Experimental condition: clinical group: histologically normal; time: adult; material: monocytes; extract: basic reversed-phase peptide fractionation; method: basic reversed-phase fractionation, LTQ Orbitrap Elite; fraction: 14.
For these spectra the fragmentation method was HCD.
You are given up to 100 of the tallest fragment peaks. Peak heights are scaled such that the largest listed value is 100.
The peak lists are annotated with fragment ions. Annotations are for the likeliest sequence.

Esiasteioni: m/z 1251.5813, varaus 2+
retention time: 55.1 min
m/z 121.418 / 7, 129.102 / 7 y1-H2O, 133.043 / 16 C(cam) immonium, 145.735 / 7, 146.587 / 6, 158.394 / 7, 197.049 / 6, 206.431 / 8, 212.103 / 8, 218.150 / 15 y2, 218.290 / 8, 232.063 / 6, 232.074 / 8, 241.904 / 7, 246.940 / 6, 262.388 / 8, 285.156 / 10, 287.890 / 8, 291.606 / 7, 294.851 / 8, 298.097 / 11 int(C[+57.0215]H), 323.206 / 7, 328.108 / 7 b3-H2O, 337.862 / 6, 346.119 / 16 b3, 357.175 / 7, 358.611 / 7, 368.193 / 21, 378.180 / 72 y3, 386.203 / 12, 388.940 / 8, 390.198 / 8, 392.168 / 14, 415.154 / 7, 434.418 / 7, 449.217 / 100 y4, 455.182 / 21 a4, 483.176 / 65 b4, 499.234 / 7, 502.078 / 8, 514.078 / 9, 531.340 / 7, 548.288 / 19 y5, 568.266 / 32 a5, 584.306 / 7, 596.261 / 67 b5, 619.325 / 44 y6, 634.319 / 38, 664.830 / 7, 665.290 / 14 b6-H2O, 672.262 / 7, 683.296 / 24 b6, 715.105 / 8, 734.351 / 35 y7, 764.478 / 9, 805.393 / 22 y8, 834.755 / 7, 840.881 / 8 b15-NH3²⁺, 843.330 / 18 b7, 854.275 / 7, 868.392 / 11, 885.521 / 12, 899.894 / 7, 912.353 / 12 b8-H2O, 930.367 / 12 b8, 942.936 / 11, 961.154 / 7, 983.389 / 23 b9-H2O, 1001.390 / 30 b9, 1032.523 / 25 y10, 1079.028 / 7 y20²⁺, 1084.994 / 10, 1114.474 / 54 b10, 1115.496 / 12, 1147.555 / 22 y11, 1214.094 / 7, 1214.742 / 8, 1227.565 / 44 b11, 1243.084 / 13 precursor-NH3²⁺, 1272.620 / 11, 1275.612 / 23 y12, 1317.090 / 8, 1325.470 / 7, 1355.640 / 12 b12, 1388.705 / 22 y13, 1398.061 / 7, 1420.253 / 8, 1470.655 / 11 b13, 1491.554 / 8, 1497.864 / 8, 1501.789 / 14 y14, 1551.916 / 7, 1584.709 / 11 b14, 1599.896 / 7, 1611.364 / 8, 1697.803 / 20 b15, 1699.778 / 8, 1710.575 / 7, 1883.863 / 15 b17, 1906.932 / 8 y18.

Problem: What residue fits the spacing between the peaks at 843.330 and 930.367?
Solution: Spacing 87.037 -> serine (S), residue mass 87.032.

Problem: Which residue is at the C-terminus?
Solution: K, lysine.

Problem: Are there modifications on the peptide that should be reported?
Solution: Yes, modified as follows: carbamidomethylation on C3, carbamidomethylation on C7 and carbamidomethylation on C21.

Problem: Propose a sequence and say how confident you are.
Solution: NAC[+57.0215]HLSC[+57.0215]SALLQDNIADAVAC[+57.0215]AK
Reliability: 0.99
Lower-ranked matches: none close

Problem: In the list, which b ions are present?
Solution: b3, b4, b5, b6, b7, b8, b9, b10, b11, b12, b13, b14, b15 and b17.

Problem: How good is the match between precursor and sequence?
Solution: Calculated m/z 1251.5803 implies an error of +0.8 ppm.

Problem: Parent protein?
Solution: Lysozyme C (LYZ, P61626), residues 93 to 115.